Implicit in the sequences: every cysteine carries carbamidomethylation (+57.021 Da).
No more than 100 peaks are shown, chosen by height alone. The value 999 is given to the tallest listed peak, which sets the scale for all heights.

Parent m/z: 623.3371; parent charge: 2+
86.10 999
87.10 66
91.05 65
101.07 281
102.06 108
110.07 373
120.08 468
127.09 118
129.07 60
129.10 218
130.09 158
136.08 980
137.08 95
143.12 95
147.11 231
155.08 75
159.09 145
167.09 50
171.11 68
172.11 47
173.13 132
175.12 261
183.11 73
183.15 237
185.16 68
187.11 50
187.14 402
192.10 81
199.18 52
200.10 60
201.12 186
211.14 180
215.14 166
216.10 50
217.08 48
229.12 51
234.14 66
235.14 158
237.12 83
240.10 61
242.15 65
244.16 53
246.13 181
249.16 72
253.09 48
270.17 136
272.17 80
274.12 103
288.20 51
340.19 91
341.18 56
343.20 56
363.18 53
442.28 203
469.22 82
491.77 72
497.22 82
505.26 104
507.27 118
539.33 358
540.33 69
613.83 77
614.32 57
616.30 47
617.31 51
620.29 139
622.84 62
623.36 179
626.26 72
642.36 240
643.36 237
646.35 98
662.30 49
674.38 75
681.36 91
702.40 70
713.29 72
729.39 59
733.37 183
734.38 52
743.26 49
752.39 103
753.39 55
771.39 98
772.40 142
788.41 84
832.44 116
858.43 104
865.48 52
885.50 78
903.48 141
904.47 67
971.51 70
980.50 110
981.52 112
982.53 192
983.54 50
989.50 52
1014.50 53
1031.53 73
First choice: TLQAVLDSAAEK [99%]
Error: -1.3 ppm | Intensity explained: 28% | Protein: Glutamate receptor 2 (Gria2, P23819) | Protein positions: 160-171 | Taxon: Mus musculus | Neutral mass: 1244.660 Da | Residues whose order the peaks leave open: T1-L2, S8-E11
Peak assignments: y1 (147.11) | y5 (505.26) | y6 (620.29) | y7 (733.37) | y8 (832.44) | y9 (903.48) | y10 (1031.53) | b2 (215.14) | b3 (343.20) | y1-H2O (129.10) | y1-NH3 (130.09) | y10-NH3 (1014.50) | y10-H2O 2+ (507.27) | a2 (187.14) | imm(L/I) (86.10) | imm(Q) (101.07) | imm(E) (102.06) | imm(L/I) isotope (87.10) | y7 isotope (734.38)

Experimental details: Source species: Mus musculus. Sample details: genotype: wild type. enzyme=trypsin. Instrument and fragmentation method: Q Exactive Plus, HCD.